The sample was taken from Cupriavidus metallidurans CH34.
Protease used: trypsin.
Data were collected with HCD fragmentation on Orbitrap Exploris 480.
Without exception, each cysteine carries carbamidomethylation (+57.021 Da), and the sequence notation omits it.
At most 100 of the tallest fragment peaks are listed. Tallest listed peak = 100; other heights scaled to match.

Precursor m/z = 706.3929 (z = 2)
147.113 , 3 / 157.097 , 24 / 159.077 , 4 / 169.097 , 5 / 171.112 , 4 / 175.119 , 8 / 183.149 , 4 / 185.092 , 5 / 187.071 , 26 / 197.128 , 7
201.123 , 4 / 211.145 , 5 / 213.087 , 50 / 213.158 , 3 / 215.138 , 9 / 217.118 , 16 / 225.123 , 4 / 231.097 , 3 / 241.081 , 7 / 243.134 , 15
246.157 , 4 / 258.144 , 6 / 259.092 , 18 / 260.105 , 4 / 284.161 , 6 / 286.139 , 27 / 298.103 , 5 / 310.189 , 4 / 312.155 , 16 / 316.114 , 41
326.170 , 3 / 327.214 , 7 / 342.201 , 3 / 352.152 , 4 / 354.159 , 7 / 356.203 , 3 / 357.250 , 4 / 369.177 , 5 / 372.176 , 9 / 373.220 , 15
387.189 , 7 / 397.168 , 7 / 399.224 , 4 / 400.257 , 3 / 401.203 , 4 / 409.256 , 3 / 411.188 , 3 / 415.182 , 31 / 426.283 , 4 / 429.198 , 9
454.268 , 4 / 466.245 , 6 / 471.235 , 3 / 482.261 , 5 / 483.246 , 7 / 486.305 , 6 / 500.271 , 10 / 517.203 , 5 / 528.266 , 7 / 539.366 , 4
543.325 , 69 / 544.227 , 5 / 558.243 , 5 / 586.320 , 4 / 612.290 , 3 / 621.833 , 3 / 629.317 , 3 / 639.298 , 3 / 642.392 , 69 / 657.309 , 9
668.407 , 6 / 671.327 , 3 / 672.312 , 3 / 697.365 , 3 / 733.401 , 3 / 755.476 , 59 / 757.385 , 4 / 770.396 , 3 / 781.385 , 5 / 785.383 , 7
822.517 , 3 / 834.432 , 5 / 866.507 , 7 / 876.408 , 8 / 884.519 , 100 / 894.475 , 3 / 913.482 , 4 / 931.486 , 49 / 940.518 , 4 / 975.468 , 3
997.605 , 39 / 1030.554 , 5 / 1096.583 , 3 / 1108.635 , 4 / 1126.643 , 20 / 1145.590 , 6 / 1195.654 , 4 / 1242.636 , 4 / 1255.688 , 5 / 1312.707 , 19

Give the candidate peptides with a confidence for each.
VGEEIEIVGIRPT, almost certain

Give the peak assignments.
157.097,b_2
159.077,GE-CO internal
171.112,GI internal
187.071,GE internal
213.158,IV internal
215.138,EI-CO internal
217.118,y_2
225.123,EI-H2O internal
231.097,EE-CO internal
241.081,EE-H2O internal
243.134,EI internal
258.144,a_3
259.092,EE internal
286.139,b_3
298.103,GEE-H2O internal
316.114,GEE internal
327.214,GIR internal
342.201,EIV internal
372.176,EEI internal
373.220,y_3
387.189,a_4
397.168,b_4-H2O
399.224,EIVG internal
415.182,b_4
426.283,VGIR internal
429.198,GEEI internal
486.305,y_4
500.271,a_5
528.266,b_5
543.325,y_5
629.317,a_6
639.298,b_6-H2O
642.392,y_6
657.309,b_6
755.476,y_7
770.396,b_7
866.507,y_8-H2O
884.519,y_8
997.605,y_9
1108.635,y_10-H2O
1126.643,y_10
1255.688,y_11
1312.707,y_12

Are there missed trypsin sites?
There are none.

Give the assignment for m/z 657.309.
m/z 657.309 = b_6; the first 6 residues (VGEEIE), charge 1+.

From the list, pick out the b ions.
b2, b3, b4, b5, b6 and b7.